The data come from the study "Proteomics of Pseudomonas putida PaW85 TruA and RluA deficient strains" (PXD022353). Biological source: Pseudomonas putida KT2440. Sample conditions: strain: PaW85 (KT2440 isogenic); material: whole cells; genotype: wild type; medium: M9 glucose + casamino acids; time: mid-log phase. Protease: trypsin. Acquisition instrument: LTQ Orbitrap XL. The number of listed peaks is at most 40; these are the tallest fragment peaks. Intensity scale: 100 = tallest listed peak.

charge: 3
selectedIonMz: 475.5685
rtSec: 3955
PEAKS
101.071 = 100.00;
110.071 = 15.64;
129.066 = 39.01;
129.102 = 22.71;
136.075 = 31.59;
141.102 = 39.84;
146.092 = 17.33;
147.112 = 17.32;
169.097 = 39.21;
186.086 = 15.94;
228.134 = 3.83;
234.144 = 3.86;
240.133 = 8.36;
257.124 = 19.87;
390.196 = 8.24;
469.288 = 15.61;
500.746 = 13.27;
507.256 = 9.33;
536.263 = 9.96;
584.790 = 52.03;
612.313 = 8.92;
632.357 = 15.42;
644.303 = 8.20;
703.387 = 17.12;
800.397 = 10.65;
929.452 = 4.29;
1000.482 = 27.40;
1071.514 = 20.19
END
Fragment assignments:
147.112	y1 +K
234.144	y2 +S
507.256	y4 +WS
800.397	y7 +GVH
929.452	y8 +E
1000.482	y9 +A
500.746	y9++
1071.514	y10 +A
536.263	y10++
584.790	y11++ +P
390.196	y11+++
129.066	b2 +AG
257.124	b3 +Q
129.102	y1-H2O
101.071	a2
141.102	internal-PA-CO
169.097	internal-PA
186.086	internal-GQ
240.133	internal-PAA
110.071	immonium H
Top candidate: AGQPAAEGVHWSSK [0.99]
Calculated mass: 1423.6844 Da | Precursor error: -0.5 ppm | Share of listed intensity explained: 80% | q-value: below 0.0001 | From protein: Chaperone protein HtpG (htpG, Q88FB9) | Position in protein: 147-160 | Species: Pseudomonas putida | Precursor neutral mass: 1423.684 Da